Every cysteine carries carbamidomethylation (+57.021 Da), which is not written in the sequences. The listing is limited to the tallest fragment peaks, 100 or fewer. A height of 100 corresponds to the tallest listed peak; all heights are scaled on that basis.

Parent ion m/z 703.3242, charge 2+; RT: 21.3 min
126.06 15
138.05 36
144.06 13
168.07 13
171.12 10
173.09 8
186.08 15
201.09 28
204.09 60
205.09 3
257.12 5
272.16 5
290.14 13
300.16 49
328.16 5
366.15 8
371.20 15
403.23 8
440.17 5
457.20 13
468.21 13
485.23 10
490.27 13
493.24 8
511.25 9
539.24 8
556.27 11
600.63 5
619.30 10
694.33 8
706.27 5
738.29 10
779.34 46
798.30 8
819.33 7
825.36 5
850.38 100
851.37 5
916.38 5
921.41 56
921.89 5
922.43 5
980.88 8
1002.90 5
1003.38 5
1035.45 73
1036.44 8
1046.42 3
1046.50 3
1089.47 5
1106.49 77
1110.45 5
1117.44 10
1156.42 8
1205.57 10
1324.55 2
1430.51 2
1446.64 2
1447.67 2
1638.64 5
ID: AEVANAACESLDR
Match probability: 99%
Modifications: only the fixed ones
Molecular formula: C55H92N18O23S
Theoretical neutral mass: 1404.6303 Da
Intensity explained: 64%
Bond coverage: 10 of 12
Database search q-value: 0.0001
What each peak is: 173.09 a(2), 201.09 b(2), 257.12 internal ANA, 272.16 a(3), 290.14 y(2), 300.16 b(3), 328.16 internal ANAA, 371.20 b(4), 403.23 y(3), 468.21 b(5)-NH3, 485.23 b(5), 490.27 y(4), 539.24 b(6)-NH3, 556.27 b(6), 619.30 y(5), 694.33 precursor-H2O++, 779.34 y(6), 850.38 y(7), 916.38 b(9), 921.41 y(8), 1035.45 y(9), 1089.47 y(10)-NH3, 1106.49 y(10), 1205.57 y(11)

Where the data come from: Sample source (organism): Actinidia chinensis. The digesting enzyme was trypsin. Note that the instrument was TripleTOF 6600.